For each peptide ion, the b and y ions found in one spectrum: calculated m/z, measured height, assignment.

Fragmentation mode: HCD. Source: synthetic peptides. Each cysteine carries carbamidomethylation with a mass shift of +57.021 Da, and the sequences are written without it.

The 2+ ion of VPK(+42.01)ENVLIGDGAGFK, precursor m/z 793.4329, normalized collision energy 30
147.113	5	y1+
197.128	5	b2+
294.181	4	y2+
351.203	7	y3+
367.234	17	b3+
422.240	2	y4+
468.282	2	b8++
479.261	16	y5+
496.277	7	b4+
582.817	1	b11++
594.288	4	y6+
610.320	14	b5+
651.310	31	y7+
695.372	5	y13++
709.388	8	b6+
743.899	100	y14++
764.394	18	y8+
822.472	5	b7+
877.478	25	y9+
935.556	4	b8+
976.546	7	y10+
1090.589	14	y11+
1107.604	2	b10+
1219.632	19	y12+
1389.737	10	y13+

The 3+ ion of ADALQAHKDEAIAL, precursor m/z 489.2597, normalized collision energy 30
132.102	100	y1+
187.071	47	b2+
203.139	70	y2+
258.108	51	b3+
316.223	2	y3+
371.193	12	b4+
475.738	7	b9++
499.251	6	b5+
540.259	25	b10++
548.293	2	y10++
570.288	4	b6+
575.778	64	b11++
604.835	3	y11++
631.330	2	y6+
632.320	18	b12++
640.354	8	y12++
667.839	5	b13++
697.867	6	y13++
707.347	4	b7+
835.442	2	b8+
896.484	3	y8+
950.469	2	b9+
967.521	3	y9+
1079.512	7	b10+
1150.549	12	b11+

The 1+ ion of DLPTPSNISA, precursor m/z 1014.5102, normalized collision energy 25
229.118	1	b2+
326.171	2	b3+
404.214	1	y4+
427.219	4	b4+
588.299	100	y6+
611.304	2	b6+
689.346	3	y7+
725.346	9	b7+
786.399	86	y8+
838.430	33	b8+
899.483	2	y9+
925.463	6	b9+

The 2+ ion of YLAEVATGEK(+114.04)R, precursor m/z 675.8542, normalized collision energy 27
175.119	9	y1+
277.155	28	b2+
348.192	15	b3+
417.257	15	y2+
477.234	21	b4+
537.781	21	y9++
546.299	13	y3+
576.303	12	b5+
603.321	32	y4+
647.340	14	b6+
704.369	45	y5+
775.406	100	y6+
874.474	42	y7+
1003.517	27	y8+
1074.554	60	y9+

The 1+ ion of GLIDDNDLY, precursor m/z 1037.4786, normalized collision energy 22
284.197	5	b3+
399.224	10	b4+
514.251	9	b5+
524.235	7	y4+
628.294	18	b6+
743.321	90	b7+
754.289	15	y6+
856.405	100	b8+
867.373	16	y7+

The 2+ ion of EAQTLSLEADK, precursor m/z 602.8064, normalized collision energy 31
147.113	8	y1+
201.087	8	b2+
262.140	16	y2+
329.146	8	b3+
333.177	27	y3+
388.213	1	y7++
430.193	5	b4+
462.219	25	y4+
502.767	2	y9++
543.277	1	b5+
575.304	22	y5+
662.336	100	y6+
775.420	44	y7+
876.467	55	y8+
1004.526	10	y9+
1075.563	2	y10+

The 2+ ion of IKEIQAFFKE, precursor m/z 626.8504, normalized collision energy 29
148.060	7	y1+
242.186	28	b2+
276.155	29	y2+
371.229	29	b3+
423.224	19	y3+
484.313	9	b4+
553.324	6	b9++
570.308	93	y9++
612.372	7	b5+
641.329	19	y5+
683.409	10	b6+
769.388	17	y6+
830.477	14	b7+
882.472	28	y7+
977.545	30	b8+
1011.515	100	y8+
1139.609	9	y9+

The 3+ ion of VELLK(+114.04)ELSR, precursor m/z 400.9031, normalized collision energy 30
175.119	22	y1+
188.121	1	y3++
229.118	71	b2+
262.151	43	y2+
342.202	23	b3+
373.711	22	y5++
375.235	55	y3+
430.253	29	y6++
455.286	3	b4+
486.795	7	y7++
504.278	100	y4+
513.795	12	b8++
746.416	57	y5+
859.500	23	y6+

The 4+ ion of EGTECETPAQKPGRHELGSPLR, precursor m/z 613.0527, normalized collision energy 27
175.119	2	y1+
187.071	3	b2+
288.119	1	b3+
417.162	1	b4+
449.593	2	y12+++
454.751	1	y8++
515.958	2	y14+++
529.309	2	y5+
548.309	55	y15+++
581.992	43	y16+++
609.839	42	y11++
625.006	50	y17+++
642.393	2	y6+
673.886	7	y12++
678.350	100	y18+++
721.364	26	y19+++
737.916	6	y13++
755.046	7	y20+++
773.434	4	y14++
774.054	8	y21+++
807.283	1	b7+
821.960	23	y15++
872.484	5	y16++
937.006	3	y17++
1017.021	2	y18++